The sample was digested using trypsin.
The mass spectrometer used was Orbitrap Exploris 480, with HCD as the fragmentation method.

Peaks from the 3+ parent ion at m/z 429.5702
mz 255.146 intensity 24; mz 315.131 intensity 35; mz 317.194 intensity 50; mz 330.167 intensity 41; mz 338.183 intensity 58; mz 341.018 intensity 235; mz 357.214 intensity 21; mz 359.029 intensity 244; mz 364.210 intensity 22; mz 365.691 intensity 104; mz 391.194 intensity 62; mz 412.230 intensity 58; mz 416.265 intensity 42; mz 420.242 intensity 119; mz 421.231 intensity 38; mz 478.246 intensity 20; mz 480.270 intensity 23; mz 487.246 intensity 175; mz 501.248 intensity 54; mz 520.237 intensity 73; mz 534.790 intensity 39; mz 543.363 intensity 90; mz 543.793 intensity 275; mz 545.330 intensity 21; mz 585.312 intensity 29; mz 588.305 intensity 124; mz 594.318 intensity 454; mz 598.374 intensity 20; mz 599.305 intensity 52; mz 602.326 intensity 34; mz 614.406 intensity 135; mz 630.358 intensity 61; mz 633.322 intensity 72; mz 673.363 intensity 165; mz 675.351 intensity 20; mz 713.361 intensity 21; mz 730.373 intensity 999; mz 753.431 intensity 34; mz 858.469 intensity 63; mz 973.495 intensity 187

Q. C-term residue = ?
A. It is arginine (R).

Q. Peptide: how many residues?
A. Its length is 11 residues.

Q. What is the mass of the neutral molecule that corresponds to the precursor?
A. 1285.689 Da, calculated as (m/z − 1.00728) × 3.

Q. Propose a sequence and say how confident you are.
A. VTIDKPLETDR, probability 99%

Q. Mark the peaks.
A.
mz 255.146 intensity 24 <none>; mz 315.131 intensity 35 <none>; mz 317.194 intensity 50 <none>; mz 330.167 intensity 41 <internal-TID>; mz 338.183 intensity 58 <none>; mz 341.018 intensity 235 <none>; mz 357.214 intensity 21 <internal-IDK>; mz 359.029 intensity 244 <none>; mz 364.210 intensity 22 <none>; mz 365.691 intensity 104 <y6++>; mz 391.194 intensity 62 <y3>; mz 412.230 intensity 58 <none>; mz 416.265 intensity 42 <none>; mz 420.242 intensity 119 <none>; mz 421.231 intensity 38 <none>; mz 478.246 intensity 20 <y8-H2O++>; mz 480.270 intensity 23 <none>; mz 487.246 intensity 175 <none>; mz 501.248 intensity 54 <none>; mz 520.237 intensity 73 <y4>; mz 534.790 intensity 39 <y9-H2O++>; mz 543.363 intensity 90 <none>; mz 543.793 intensity 275 <y9++>; mz 545.330 intensity 21 <none>; mz 585.312 intensity 29 <y10-H2O++>; mz 588.305 intensity 124 <none>; mz 594.318 intensity 454 <y10++>; mz 598.374 intensity 20 <none>; mz 599.305 intensity 52 <none>; mz 602.326 intensity 34 <none>; mz 614.406 intensity 135 <none>; mz 630.358 intensity 61 <none>; mz 633.322 intensity 72 <y5>; mz 673.363 intensity 165 <none>; mz 675.351 intensity 20 <none>; mz 713.361 intensity 21 <none>; mz 730.373 intensity 999 <y6>; mz 753.431 intensity 34 <none>; mz 858.469 intensity 63 <y7>; mz 973.495 intensity 187 <y8>

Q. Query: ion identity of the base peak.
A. The annotation at m/z 730.373 is y6, which stands for the last 6 residues (PLETDR), charge 1+.